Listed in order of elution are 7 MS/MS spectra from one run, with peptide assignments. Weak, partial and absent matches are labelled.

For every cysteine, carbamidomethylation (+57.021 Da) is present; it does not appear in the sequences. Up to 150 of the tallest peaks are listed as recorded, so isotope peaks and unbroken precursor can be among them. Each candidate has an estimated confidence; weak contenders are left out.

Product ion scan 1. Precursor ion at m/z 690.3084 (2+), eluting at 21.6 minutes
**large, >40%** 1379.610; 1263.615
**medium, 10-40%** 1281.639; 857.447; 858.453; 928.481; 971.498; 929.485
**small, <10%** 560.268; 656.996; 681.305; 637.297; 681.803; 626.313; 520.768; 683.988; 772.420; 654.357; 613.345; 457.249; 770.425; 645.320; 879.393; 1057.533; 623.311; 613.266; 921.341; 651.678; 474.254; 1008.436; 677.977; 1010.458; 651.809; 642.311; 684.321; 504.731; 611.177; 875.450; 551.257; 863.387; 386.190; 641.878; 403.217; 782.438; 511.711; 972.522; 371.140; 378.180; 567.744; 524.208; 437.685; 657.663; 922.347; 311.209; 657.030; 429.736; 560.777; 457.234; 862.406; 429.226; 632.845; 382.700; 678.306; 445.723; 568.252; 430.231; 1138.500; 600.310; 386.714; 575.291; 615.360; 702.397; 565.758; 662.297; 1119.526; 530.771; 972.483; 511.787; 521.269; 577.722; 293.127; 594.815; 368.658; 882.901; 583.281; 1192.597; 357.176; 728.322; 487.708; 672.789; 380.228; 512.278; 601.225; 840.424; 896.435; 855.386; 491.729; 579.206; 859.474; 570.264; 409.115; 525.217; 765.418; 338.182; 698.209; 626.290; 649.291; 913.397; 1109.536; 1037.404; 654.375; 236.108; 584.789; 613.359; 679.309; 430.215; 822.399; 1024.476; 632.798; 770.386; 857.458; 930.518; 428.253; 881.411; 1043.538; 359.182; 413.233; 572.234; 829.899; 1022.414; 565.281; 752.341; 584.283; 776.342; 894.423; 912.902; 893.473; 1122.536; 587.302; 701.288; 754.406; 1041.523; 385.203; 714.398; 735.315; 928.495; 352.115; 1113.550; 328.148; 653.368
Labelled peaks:
| m/z | ion |
|---|---|
| 403.217 | y3 |
| 474.254 | y4 |
| 575.291 | y5 |
| 971.498 | y9 |
| 1138.500 | y10 |
| 613.266 | y11^2 |
| 409.115 | b4 |
| 385.203 | y3-H2O |
| 386.190 | y3-NH3 |
| 520.768 | y10-H3PO4^2 |
| 681.305 | precursor-H2O^2 |
| 1379.610 | precursor |
| 521.269 | y10-H3PO4^2 iso1 |
| 681.803 | precursor-H2O^2 iso1 |
Hits: {"GPSS[Phospho]PPTTTAPMR": "very likely"}
Backbone bonds with an ion: 6 of 12; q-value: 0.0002; Source protein: DNA helicase MCM9 (MCM9, Q9NXL9)

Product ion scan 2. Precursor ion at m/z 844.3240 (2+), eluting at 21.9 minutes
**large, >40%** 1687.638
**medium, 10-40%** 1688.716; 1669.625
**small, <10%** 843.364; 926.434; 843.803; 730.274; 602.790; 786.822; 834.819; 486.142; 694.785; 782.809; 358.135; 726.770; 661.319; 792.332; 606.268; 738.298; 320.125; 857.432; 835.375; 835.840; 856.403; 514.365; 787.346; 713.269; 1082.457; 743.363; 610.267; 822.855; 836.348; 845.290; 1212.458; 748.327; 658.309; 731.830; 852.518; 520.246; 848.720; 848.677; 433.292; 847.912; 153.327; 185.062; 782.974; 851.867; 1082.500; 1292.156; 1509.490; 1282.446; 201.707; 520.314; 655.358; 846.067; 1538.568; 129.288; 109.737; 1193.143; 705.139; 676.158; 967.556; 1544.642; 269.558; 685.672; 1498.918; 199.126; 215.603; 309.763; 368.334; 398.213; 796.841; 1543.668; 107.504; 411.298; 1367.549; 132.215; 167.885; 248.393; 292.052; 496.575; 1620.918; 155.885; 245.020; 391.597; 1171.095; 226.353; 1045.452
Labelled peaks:
| m/z | ion |
|---|---|
| 606.268 | y5 |
| 856.403 | y7 |
| 786.822 | y13^2 |
| 358.135 | b4 |
| 1282.446 | b11 |
| 1687.638 | precursor |
Hits: {"DNAGY[Phospho]CALHEACAR": "very likely"}
Backbone bonds with an ion: 5 of 13; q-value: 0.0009; Source protein: BCL-6 corepressor (BCOR, Q6W2J9)

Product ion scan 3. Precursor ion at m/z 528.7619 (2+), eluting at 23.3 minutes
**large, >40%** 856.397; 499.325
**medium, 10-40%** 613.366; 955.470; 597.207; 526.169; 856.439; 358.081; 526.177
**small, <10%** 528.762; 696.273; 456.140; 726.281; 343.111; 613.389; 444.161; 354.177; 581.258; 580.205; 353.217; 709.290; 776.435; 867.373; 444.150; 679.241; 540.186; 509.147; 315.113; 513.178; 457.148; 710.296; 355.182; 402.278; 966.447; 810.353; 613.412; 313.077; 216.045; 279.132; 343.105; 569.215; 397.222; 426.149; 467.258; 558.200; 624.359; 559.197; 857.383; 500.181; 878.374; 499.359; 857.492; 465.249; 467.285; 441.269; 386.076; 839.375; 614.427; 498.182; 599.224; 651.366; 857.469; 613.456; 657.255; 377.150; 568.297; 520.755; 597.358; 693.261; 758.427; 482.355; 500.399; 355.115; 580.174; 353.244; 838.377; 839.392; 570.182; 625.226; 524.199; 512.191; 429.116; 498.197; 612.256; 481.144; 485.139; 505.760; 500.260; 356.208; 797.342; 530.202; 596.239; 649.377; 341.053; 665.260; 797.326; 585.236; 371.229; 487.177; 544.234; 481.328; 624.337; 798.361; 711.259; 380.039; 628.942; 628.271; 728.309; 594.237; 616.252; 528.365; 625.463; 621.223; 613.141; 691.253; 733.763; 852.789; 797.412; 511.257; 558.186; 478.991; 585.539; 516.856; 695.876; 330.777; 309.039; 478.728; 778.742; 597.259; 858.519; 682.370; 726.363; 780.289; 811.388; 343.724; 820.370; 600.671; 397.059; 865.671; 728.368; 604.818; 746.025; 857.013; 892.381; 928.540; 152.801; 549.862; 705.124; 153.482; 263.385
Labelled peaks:
| m/z | ion |
|---|---|
| 402.278 | y4 |
| 499.325 | y5 |
| 613.366 | y6 |
| 856.397 | y7 |
| 955.470 | y8 |
| 444.150 | b3 |
| 558.200 | b4 |
| 726.281 | b6 |
| 797.326 | b7 |
| 839.375 | y7-NH3 |
| 426.149 | b3-H2O |
| 540.186 | b4-H2O |
| 780.289 | b7-NH3 |
| 892.381 | b8-H2O |
| 530.202 | a4 |
| 528.762 | precursor^2 |
| 315.113 | int. VY[Phospho]-CO |
| 343.105 | int. VY[Phospho] |
| 353.217 | int. PAAL |
| 354.177 | int. NPAA |
| 358.081 | int. Y[Phospho]N |
| 457.148 | int. VY[Phospho]N |
| 526.169 | int. Y[Phospho]NPA |
Hits: {"TVY[Phospho]NPAALK": "near certain"}
Backbone bonds with an ion: 7 of 8; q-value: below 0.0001; Source protein: RNA-binding protein 26 (RBM26, Q5T8P6)

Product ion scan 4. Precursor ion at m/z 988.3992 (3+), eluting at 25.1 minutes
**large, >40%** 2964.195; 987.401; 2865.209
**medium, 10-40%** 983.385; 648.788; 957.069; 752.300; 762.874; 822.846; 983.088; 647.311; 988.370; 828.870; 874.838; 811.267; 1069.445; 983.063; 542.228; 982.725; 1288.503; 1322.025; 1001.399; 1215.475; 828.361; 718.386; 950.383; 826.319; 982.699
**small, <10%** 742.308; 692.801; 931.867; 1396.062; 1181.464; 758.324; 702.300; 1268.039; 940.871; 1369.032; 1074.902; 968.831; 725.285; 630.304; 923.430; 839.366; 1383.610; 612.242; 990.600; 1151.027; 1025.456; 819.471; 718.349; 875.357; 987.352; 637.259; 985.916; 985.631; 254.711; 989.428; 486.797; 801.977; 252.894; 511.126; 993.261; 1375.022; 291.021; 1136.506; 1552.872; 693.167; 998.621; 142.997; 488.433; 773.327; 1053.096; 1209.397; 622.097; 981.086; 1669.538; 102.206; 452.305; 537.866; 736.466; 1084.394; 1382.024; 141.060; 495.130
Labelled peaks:
| m/z | ion |
|---|---|
| 647.311 | y5 |
| 718.349 | y6 |
| 542.228 | y9^2 |
| 648.788 | y11^2 |
| 1383.610 | y12 |
| 702.300 | b7 |
| 839.366 | b8 |
| 1025.456 | b10 |
| 725.285 | b13^2 |
| 940.871 | b17^2 |
| 874.838 | b16-H2O^2 |
| 875.357 | b16-NH3^2 |
| 931.867 | b17-H2O^2 |
| 1322.025 | b24-H2O^2 |
| 982.725 | precursor-NH3^3 |
| 983.063 | precursor-NH3^3 iso1 |
Hits: {"AETEEAAHSVS[Phospho]QEMSVNS[Phospho]PTAQESQR": "likely", "AETEEAAHSVS[Phospho]QEMS[Phospho]VNSPTAQESQR": "long shot", "AETEEAAHSVS[Phospho]QEMSVNSPT[Phospho]AQESQR": "long shot"}

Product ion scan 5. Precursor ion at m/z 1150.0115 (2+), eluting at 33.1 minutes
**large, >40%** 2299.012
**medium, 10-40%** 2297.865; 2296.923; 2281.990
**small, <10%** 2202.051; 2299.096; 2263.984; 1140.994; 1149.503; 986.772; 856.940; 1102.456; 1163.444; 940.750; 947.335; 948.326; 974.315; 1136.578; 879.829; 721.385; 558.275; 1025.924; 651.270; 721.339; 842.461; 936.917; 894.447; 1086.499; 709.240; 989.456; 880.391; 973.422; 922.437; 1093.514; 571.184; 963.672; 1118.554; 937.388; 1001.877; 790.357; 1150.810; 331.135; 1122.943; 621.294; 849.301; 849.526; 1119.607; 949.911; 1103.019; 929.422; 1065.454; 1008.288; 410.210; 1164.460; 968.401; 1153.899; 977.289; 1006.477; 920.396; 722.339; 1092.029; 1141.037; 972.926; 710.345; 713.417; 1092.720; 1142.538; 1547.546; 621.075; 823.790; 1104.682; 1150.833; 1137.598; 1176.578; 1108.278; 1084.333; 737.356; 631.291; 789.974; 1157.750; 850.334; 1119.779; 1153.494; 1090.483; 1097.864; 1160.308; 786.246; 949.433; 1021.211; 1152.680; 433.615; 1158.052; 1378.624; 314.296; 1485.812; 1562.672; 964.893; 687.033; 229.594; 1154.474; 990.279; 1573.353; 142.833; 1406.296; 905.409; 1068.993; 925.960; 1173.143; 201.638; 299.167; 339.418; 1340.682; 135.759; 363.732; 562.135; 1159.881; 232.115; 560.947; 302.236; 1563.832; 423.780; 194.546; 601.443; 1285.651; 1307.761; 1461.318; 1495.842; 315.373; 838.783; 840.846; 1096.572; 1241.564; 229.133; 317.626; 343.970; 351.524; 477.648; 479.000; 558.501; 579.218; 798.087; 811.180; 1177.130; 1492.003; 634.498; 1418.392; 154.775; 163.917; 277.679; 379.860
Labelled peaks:
| m/z | ion |
|---|---|
| 571.184 | y4 |
| 1163.444 | y10 |
| 1562.672 | y14 |
| 936.917 | y16^2 |
| 737.356 | b6 |
| 922.437 | b8 |
| 1136.578 | b10 |
| 880.391 | y8-H3PO4 |
| 1065.454 | y10-H3PO4 |
| 410.210 | b4-NH3 |
| 905.409 | b8-NH3 |
| 1006.477 | b9-NH3 |
| 1118.554 | b10-H2O |
| 1176.578 | b11-NH3 |
| 229.133 | a2 |
| 894.447 | a8 |
| 1140.994 | precursor-H2O^2 |
| 2299.012 | precursor |
Hits: {"QQVAFYGQTLGQAQAHS[Phospho]QEQ": "toss-up"}

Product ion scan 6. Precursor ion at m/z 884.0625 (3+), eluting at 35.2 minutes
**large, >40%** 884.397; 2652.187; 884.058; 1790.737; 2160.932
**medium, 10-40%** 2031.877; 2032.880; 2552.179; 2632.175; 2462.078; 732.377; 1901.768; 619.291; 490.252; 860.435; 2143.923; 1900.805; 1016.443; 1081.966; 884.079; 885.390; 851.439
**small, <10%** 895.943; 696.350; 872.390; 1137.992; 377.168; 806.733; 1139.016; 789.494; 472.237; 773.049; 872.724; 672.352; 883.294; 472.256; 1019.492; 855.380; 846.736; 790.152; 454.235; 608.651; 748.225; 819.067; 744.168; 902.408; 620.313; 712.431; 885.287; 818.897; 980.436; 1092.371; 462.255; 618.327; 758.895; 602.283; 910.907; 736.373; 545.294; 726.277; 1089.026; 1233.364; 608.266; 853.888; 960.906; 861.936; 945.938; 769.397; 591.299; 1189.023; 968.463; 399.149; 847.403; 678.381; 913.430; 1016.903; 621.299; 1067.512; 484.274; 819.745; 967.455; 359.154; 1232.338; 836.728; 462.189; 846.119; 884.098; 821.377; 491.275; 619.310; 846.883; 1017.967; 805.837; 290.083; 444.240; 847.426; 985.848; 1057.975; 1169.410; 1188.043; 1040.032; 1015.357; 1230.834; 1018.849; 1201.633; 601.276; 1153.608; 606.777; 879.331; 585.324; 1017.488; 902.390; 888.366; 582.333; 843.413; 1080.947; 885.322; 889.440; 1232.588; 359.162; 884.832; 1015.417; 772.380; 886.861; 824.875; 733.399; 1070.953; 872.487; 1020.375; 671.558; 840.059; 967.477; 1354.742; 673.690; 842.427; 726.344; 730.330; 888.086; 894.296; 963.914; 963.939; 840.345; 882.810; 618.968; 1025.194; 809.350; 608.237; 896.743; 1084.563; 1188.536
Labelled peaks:
| m/z | ion |
|---|---|
| 619.310 | y5 |
| 847.426 | y7 |
| 1790.737 | y15 |
| 1188.043 | y20^2 |
| 2462.078 | y21 |
| 377.168 | b4 |
| 490.252 | b5 |
| 619.291 | b6 |
| 732.377 | b7 |
| 860.435 | b8 |
| 818.897 | b15^2 |
| 902.390 | b16^2 |
| 2031.877 | b18 |
| 1016.443 | b18^2 |
| 2160.932 | b19 |
| 1080.947 | b19^2 |
| 472.256 | y4-H2O |
| 602.283 | y5-NH3 |
| 1017.488 | y9-H3PO4 |
| 846.883 | y15-H3PO4^2 |
| 886.861 | y15-H2O^2 |
| 359.154 | b4-H2O |
| 472.237 | b5-H2O |
| 601.276 | b6-H2O |
| 842.427 | b8-H2O |
| 843.413 | b8-NH3 |
| 1900.805 | b17-H2O |
| 1901.768 | b17-NH3 |
| 910.907 | b17-H3PO4^2 |
| 967.455 | b18-H3PO4^2 |
| 2143.923 | b19-NH3 |
| 462.255 | a5 |
| 591.299 | a6 |
| 884.058 | precursor^3 |
| 884.397 | precursor^3 iso1 |
| 1188.536 | y20^2 iso1 |
| 2032.880 | b18 iso1 |
Hits: {"STSTLEIQPSRAS[Phospho]PTS[Phospho]DIESVER": "toss-up", "STSTLEIQPSRAS[Phospho]PT[Phospho]SDIESVER": "long shot", "STSTLEIQPSRASPT[Phospho]S[Phospho]DIESVER": "long shot", "STSTLEIQPS[Phospho]RAS[Phospho]PTSDIESVER": "long shot"}
Source protein: DDB1- and CUL4-associated factor 5 (DCAF5, Q96JK2)

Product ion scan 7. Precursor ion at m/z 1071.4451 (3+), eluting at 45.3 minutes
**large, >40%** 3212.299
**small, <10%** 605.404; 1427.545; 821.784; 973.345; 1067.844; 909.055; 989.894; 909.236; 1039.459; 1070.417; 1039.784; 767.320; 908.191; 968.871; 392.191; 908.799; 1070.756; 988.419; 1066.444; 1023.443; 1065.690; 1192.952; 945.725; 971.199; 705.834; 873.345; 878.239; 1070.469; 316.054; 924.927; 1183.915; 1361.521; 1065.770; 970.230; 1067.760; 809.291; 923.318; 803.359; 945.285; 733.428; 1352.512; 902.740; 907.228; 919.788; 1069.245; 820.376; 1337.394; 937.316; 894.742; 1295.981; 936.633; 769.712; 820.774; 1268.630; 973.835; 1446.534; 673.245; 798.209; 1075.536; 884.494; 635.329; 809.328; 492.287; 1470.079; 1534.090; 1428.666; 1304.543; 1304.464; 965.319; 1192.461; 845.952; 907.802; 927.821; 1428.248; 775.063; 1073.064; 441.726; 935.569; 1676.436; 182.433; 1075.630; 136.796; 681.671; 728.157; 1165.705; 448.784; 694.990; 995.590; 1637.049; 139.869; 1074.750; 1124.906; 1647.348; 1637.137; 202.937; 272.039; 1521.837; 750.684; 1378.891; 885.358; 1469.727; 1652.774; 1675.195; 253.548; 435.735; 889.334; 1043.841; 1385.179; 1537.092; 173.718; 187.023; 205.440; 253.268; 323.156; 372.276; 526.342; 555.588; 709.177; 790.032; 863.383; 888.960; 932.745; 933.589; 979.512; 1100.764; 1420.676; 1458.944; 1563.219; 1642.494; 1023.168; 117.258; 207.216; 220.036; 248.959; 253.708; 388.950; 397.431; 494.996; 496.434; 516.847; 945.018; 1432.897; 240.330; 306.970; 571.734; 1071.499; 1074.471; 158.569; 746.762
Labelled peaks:
| m/z | ion |
|---|---|
| 492.287 | y4 |
| 733.428 | y6 |
| 1268.630 | y10 |
| 820.376 | y13^2 |
| 908.799 | b13^2 |
| 937.316 | b14^2 |
| 1304.464 | b20^2 |
| 1295.981 | b20-NH3^2 |
| 1352.512 | b21-NH3^2 |
| 1065.770 | precursor-NH3^3 |
| 3212.299 | precursor |
Hits: {"ERY[Phospho]EDSQQEEAQY[Phospho]GAMFQEQLMTLK": "very likely"}
Backbone bonds with an ion: 7 of 24; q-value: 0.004; Source protein: Nuclear mitotic apparatus protein 1 (NUMA1, Q14980)

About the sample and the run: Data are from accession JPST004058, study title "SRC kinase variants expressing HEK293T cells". The sample originates from Homo sapiens. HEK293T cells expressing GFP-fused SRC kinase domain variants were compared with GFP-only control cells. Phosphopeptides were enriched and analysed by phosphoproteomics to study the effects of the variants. Lysate digested with EasyPep Mini kit; phosphopeptides enriched with High-Select TiO2 kit; LC-MS/MS. Conditions of this sample: strain: HEK293T; material: cell lysate; extract: TiO2 phosphopeptide enrichment. The digestion used trypsin.